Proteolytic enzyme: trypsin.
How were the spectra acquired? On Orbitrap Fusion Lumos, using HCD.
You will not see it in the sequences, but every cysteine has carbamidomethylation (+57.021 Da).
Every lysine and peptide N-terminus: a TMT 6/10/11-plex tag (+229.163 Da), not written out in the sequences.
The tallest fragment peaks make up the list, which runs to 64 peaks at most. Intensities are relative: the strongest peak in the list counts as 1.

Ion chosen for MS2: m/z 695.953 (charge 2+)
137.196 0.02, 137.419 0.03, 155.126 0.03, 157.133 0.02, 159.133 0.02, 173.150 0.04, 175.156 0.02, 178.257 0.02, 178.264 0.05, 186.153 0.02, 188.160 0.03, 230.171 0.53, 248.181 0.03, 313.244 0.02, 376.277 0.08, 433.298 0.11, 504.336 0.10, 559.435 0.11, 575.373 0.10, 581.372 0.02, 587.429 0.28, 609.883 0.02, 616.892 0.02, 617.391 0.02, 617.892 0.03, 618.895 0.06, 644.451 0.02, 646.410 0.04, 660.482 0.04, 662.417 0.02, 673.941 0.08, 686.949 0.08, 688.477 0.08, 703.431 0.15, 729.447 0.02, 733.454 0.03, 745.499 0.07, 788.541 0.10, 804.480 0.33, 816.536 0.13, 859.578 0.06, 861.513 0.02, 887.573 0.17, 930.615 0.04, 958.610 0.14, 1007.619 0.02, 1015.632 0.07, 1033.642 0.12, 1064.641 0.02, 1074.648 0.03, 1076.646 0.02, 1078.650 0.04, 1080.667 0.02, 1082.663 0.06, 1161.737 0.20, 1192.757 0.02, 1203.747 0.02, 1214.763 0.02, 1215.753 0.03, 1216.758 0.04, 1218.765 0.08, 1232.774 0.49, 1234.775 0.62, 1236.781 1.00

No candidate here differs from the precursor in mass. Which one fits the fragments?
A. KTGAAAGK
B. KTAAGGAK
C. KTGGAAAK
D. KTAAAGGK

Answer: A

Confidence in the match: 99%
Annotation:
m/z 376.277: y1
m/z 433.298: y2
m/z 504.336: y3
m/z 575.373: y4
m/z 646.410: y5
m/z 703.431: y6
m/z 804.480: y7
m/z 587.429: b1
m/z 688.477: b2
m/z 745.499: b3
m/z 816.536: b4
m/z 887.573: b5
m/z 958.610: b6
m/z 1015.632: b7
m/z 559.435: a1
m/z 660.482: a2
m/z 788.541: a4
m/z 859.578: a5
m/z 930.615: a6
m/z 686.949: parent-H2O++
m/z 230.171: cleaved tag